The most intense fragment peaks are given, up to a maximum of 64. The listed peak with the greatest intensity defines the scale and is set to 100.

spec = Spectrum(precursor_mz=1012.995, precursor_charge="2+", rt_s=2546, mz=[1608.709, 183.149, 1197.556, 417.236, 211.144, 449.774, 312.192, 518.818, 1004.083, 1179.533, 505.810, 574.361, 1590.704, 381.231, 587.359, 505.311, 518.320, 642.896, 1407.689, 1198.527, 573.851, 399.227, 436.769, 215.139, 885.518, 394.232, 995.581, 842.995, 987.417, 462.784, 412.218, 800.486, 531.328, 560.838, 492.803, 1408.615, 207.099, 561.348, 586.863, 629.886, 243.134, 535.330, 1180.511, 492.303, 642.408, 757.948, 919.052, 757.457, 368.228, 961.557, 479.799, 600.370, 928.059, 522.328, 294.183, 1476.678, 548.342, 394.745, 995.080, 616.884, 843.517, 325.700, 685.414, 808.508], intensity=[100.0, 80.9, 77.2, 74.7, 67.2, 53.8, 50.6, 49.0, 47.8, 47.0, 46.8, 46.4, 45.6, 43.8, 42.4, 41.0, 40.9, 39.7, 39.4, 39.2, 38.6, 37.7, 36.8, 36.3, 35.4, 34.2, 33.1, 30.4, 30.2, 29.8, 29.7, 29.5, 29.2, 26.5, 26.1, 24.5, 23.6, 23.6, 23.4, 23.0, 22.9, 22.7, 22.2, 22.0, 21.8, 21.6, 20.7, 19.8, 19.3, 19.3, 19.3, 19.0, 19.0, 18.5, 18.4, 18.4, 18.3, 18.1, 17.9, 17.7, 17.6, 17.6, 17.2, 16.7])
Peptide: ELYDDVDHPLPISNPLTS [0.90]
Calculated mass: 2023.9739 Da
Backbone bonds with an ion: 6 of 17
Protein's organism: Homo sapiens
Neutral mass: 2023.975 Da
Residues the ladder does not order: E1-L2, Y3-H8, P9-L10, P11-I12, S13-N14, P15-L16, T17-S18
Peak identities: b10 1197.556, y4 417.236, b10-H2O 1179.533, b12 1407.689, y4-H2O 399.227, a2 215.139, b8 987.417, y2 207.099, b2 243.134

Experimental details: Source organism: Homo sapiens. Conditions of this sample: material: blood serum; clinical group: healthy; extract: endogenous peptides (below 10 kDa ultrafiltrate, C18 desalted). No digest: the peptides were measured without adding a protease. Instrument used: Q Exactive HF.